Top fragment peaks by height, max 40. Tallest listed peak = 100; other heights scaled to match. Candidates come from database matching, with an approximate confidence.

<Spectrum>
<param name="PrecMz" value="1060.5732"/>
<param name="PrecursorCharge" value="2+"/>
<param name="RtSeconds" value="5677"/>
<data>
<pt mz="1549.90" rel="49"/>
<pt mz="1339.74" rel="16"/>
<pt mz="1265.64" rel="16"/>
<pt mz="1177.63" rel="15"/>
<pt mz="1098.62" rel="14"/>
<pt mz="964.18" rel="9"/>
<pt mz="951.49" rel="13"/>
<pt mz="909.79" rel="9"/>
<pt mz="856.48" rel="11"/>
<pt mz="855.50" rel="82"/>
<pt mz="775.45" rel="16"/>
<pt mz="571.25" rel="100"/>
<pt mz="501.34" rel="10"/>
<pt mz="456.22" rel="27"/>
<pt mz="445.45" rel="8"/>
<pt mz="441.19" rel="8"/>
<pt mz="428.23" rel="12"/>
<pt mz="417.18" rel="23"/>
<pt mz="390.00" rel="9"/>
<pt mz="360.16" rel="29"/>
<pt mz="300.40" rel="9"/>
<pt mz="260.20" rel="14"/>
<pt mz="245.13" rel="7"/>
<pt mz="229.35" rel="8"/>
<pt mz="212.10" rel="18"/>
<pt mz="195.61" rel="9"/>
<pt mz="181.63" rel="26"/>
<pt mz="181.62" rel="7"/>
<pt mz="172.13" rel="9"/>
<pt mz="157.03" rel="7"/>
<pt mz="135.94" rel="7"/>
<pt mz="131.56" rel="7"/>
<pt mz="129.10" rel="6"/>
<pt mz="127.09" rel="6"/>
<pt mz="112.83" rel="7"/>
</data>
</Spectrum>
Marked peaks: 571.25 b6 | 855.50 y8 | 1549.90 y15 | 360.16 internal-PFD | 456.22 b5 | 417.18 internal-GPFD | 212.10 b3 | 775.45 y15 2+ | 260.20 y2 | 1098.62 y10 | 951.49 b10 | 501.34 y5 | 245.13 internal-PF | 129.10 y1-H2O | 127.09 a2
Sequence: PGGPFDPLGLAKDPEQGALLK - 90%
Mods: none | Monoisotopic mass: 2119.1314 Da | Precursor error: +0.2 ppm | Bond coverage: 8 of 20 | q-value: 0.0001 | Cleavage: one end was not made by the enzyme | Order not fixed by the main ion series: P1-G3, P4-F5, P7-L10, K12-D13, P14-Q16, G17-L19, L20-K21

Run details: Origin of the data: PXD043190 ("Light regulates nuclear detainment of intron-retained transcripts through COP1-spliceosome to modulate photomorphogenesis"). The specimen is from Arabidopsis thaliana. Sample conditions: genotype: DCS3 overexpression (HA tag); treatment: immunoprecipitation bait DCS3 (HA tag). The digest was prepared with trypsin. These are HCD spectra acquired on Orbitrap Fusion.